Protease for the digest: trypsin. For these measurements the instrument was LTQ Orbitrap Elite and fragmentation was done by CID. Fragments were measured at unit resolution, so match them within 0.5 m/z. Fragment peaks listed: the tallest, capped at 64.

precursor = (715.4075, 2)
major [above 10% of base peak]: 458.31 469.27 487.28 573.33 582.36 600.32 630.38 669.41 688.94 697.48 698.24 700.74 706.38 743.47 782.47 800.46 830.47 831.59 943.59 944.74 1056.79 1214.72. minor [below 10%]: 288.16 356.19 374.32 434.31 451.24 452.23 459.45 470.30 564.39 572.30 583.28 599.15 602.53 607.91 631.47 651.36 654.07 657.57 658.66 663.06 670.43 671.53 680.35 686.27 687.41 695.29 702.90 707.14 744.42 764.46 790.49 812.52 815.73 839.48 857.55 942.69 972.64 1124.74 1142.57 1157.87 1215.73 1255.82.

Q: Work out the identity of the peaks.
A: y2 288.16, b4-H2O 356.19, b4 374.32, y4 458.31, y4 M+1 459.45, b5-H2O 469.27, b5 487.28, a6 572.30, y5 573.33, b6-H2O 582.36, b6 600.32, y12²⁺ 607.91, y6 630.38, y6 M+1 631.47, b7-H2O 669.41, b7 687.41, prec-H2O²⁺ 706.38, y7 743.47, y7 M+1 744.42, b8-H2O 782.47, b8 800.46, y8-H2O 812.52, y8 830.47, y8 M+1 831.59, b9-H2O 839.48, b9 857.55, y9 943.59, y9 M+1 944.74, b10 972.64, y10 1056.79, b12-H2O 1124.74, b12 1142.57, y12 1214.72, y12 M+1 1215.73, b13 1255.82

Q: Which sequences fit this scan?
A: SQGTIISLGDGILR (prob. 99%)

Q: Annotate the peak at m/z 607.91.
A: m/z 607.91 represents y12²⁺, namely the last 12 residues (GTIISLGDGILR), charge 2+.

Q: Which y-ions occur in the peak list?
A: y2, y4, y5, y6, y7, y8, y9, y10 and y12.

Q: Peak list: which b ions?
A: b4, b5, b6, b7, b8, b9, b10, b12 and b13.